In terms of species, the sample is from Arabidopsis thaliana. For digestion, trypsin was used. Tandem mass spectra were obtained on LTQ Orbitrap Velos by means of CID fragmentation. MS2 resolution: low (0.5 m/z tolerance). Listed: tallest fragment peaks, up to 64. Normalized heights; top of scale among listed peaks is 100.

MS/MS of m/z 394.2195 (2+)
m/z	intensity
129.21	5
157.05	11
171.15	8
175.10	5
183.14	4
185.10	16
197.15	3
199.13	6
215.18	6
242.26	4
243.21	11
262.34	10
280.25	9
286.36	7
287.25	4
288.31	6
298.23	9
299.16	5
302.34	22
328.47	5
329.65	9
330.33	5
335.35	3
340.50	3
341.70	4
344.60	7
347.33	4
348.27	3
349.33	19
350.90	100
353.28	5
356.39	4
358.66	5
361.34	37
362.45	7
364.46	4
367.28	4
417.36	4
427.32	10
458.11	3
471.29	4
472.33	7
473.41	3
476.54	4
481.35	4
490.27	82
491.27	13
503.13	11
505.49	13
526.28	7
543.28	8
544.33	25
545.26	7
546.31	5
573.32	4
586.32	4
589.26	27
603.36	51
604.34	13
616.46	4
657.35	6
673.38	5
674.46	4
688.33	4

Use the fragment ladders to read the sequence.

Neutral precursor mass: 786.424 Da, from m/z 394.2195 at charge 2+.

The y ions, taken from the C-terminus, build up from water plus a proton (19.018):
y1 175.10: +156.08 = R
y2 262.34: +87.24 = S
y3 361.34: +99.00 = V
y4 490.27: +128.93 = E
y5 603.36: +113.09 = L/I
MH+ - last y ion: 184.07 = possibly A + L/I, or P + S

b series read N-terminus first; origin at a proton (1.007):
b2 185.10: +184.09 = possibly A + L/I, or P + S
b3 298.23: +113.13 = L/I
b4 427.32: +129.09 = E
b5 526.28: +98.96 = V
Gap between the last b ion and the whole peptide (MH+, less water): 243.14 = possibly D + K/Q, or E + N, or G + W, or R + S

So far the sequence reads [gap 184.09]LEVSR, with masses in place of the unread parts. Mass does not tell L from I, so L stands for either.

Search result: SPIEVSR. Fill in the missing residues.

184.09: SP, 184.085 by calculation
The whole peptide comes to 786.424 Da, against 786.424 measured.

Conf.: 0.99
Fragment ions: y1 = 175.10, y2 = 262.34, y3 = 361.34, y4 = 490.27, y5 = 603.36, y5++ = 302.34, y6++ = 350.90, b2 = 185.10, b3 = 298.23, b4 = 427.32, b5 = 526.28, y4-H2O = 472.33, y5-NH3 = 586.32, b3-H2O = 280.25, a2 or y1-H2O = 157.05, y3 M+1 = 362.45, y4 M+1 = 491.27, y5 M+1 = 604.34